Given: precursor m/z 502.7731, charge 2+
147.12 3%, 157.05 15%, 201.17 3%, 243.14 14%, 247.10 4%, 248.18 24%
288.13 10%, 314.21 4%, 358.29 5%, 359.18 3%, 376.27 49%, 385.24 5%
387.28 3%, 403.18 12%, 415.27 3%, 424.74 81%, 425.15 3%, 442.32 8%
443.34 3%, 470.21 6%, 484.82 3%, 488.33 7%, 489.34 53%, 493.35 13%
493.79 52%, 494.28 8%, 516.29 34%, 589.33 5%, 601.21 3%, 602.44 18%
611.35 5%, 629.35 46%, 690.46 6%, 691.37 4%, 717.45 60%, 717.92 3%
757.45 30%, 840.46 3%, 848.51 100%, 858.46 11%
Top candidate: GVMDLLQTK
Est. probability: 99%
Formula: C43H77N11O14S
Mass error: -5.5 ppm
Backbone bonds with an ion: 7 of 8
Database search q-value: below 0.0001
Source protein: CCT-theta (AB1Y20_011007, A0AB34IKJ1)
Residues: 497-505
Order not shown by the fragments: G1-V2
Peak assignments:
| m/z | ion |
|---|---|
| 147.12 | y1 |
| 157.05 | b2 |
| 248.18 | y2 |
| 288.13 | b3 |
| 358.29 | y3-H2O |
| 376.27 | y3 |
| 385.24 | b4-H2O |
| 403.18 | b4 |
| 424.74 | y7 2+ |
| 488.33 | a5 |
| 489.34 | y4 |
| 493.79 | precursor-H2O 2+ |
| 516.29 | b5 |
| 602.44 | y5 |
| 611.35 | b6-H2O |
| 629.35 | b6 |
| 717.45 | y6 |
| 757.45 | b7 |
| 840.46 | b8-H2O |
| 848.51 | y7 |
| 858.46 | b8 |

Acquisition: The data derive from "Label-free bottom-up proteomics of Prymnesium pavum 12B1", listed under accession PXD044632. The specimen is from Prymnesium parvum. Digestion of the proteins employed trypsin. Tandem mass spectra were obtained on Orbitrap Fusion by means of CID fragmentation. The fragment scans are low resolution (about ±0.5 m/z).